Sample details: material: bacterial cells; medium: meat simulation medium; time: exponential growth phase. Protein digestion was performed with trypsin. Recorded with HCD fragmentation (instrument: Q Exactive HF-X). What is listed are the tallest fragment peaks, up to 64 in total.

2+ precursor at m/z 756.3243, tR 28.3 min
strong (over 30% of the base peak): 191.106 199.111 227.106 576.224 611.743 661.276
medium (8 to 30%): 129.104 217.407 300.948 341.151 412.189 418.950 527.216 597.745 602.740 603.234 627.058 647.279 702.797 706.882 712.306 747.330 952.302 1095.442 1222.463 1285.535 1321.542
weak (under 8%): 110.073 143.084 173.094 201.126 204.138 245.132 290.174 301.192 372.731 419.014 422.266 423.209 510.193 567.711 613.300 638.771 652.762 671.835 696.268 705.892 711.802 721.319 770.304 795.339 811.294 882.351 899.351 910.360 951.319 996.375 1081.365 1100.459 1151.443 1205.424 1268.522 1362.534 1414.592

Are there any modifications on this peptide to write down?
No.

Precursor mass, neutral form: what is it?
1510.634 Da, calculated as (m/z − 1.00728) × 2.

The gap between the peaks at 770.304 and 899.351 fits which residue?
They sit 129.047 apart, and that matches glutamate (E) (residue mass 129.043).

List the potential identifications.
1. PENADNEEHDAVTA (firm, 99%)

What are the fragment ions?
191.11 -> y2; 290.17 -> y3; 613.30 -> y6; 1100.46 -> y10; 1285.54 -> y12; 1414.59 -> y13; 227.11 -> b2; 341.15 -> b3; 412.19 -> b4; 527.22 -> b5; 770.30 -> b7; 899.35 -> b8; 1151.44 -> b10; 576.22 -> b10++; 1222.46 -> b11; 611.74 -> b11++; 1321.54 -> b12; 661.28 -> b12++; 711.80 -> b13++; 173.09 -> y2-H2O; 1268.52 -> y12-NH3; 510.19 -> b5-NH3; 567.71 -> b10-NH3++; 602.74 -> b11-H2O++; 603.23 -> b11-NH3++; 652.76 -> b12-NH3++; 702.80 -> b13-H2O++; 199.11 -> a2; 747.33 -> parent-H2O++; 201.13 -> internal VT; 110.07 -> immonium H; 712.31 -> b13++ iso1

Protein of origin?
L-cystine uptake protein TcyP (tcyP, A0A1D2LA13, Brochothrix thermosphacta), residues 447 to 460.

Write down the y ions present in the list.
y2, y3, y6, y10, y12 and y13.

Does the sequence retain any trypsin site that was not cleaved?
No missed sites.

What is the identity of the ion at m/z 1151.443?
Peak at m/z 1151.443, assigned b10: the first 10 residues (PENADNEEHD), charge 1+.